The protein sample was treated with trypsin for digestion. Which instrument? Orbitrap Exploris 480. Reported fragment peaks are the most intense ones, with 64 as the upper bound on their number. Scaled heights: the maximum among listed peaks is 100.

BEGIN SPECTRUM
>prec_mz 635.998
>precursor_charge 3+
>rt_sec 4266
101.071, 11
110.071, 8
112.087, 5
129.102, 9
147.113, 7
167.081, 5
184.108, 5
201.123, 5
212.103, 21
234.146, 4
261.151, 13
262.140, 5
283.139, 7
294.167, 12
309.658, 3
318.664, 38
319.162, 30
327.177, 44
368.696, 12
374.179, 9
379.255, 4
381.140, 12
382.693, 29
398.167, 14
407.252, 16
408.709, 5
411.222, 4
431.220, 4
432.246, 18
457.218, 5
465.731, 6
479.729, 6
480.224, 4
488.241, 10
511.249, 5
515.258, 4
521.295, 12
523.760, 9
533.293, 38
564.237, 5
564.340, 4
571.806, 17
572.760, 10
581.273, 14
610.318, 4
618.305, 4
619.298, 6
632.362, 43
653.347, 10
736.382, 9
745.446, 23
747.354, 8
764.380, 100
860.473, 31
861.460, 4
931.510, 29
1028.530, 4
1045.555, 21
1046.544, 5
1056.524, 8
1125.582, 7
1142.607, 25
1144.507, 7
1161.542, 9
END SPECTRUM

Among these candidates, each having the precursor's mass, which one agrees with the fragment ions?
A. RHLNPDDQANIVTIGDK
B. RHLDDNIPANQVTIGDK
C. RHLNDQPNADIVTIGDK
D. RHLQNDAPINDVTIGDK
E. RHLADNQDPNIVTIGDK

Select C (RHLNDQPNADIVTIGDK). Matched b and y fragment ions: 13 for A, 8 for B, 24 for C, 14 for D and 11 for E.

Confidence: 99%
Ions assigned: y1 147.113, y2 262.140, y3 319.162, y4 432.246, y5 533.293, y6 632.362, y7 745.446, y8 860.473, y9 931.510, y10 1045.555, y11 1142.607, y11^2+ 571.806, b2 294.167, b3 407.252, b4 521.295, b4^2+ 261.151, b5^2+ 318.664, b6 764.380, b6^2+ 382.693, b7^2+ 431.220, b8^2+ 488.241, b9^2+ 523.760, b10 1161.542, b10^2+ 581.273, y1-H2O 129.102, y10-NH3 1028.530, y11-NH3 1125.582, b5-H2O 618.305, b5-NH3 619.298, b5-H2O^2+ 309.658, b6-NH3 747.354, b6-NH3^2+ 374.179, b8-NH3^2+ 479.729, b10-NH3 1144.507, b10-NH3^2+ 572.760, a3 379.255, a6 736.382, int PN-CO 184.108, int VT 201.123, int PN 212.103, int PNA 283.139, int PNAD 398.167, int HLND 480.224, int PNADI 511.249, int PNADIV 610.318, imm. Q 101.071, imm. H 110.071, imm. R-NH3 112.087